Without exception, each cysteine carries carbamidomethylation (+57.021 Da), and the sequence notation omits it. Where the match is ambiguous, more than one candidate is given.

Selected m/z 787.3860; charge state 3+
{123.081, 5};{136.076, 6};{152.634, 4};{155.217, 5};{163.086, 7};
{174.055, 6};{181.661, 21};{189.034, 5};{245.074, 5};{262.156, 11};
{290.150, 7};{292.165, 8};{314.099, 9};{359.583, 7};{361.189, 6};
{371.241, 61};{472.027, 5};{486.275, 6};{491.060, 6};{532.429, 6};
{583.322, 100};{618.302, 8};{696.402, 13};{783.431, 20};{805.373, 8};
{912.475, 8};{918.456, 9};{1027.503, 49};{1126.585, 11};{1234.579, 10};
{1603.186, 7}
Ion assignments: y5 = 583.322, y3 = 371.241, y9 = 1027.503, y7 = 783.431, y6 = 696.402, a2 = 262.156, y10 = 1126.585, b11 = 1234.579, b8 = 918.456, b7 = 805.373, y8 = 912.475, y5++ = 292.165, a1 = 163.086, b2 = 290.150, b3 = 361.189, y4 = 486.275
Best match: W(kyn)VASVEELMNAVDESIPDPVR 90%
Formula: C102H162N26O36S
Calculated mass: 2359.1366 Da
Mass error: -0.2 ppm
Share of listed intensity explained: 76%
Bond coverage: 12 of 20
Protein match: Elongation factor Tu (tuf, P9WNN1)
Residues: 186-206
Organism: Mycobacterium tuberculosis
Order not shown by the fragments: W1-V2, S4-E7, M9-A11, P19-R21

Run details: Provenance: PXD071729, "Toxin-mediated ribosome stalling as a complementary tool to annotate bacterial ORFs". Origin (species): Mycobacterium tuberculosis H37Rv. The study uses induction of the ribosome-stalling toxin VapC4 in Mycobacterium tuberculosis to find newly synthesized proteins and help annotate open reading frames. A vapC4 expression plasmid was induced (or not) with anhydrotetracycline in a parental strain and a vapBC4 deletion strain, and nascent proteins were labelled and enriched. The proteins were cleaved with trypsin. The mass spectrometer used for acquisition was Orbitrap Eclipse.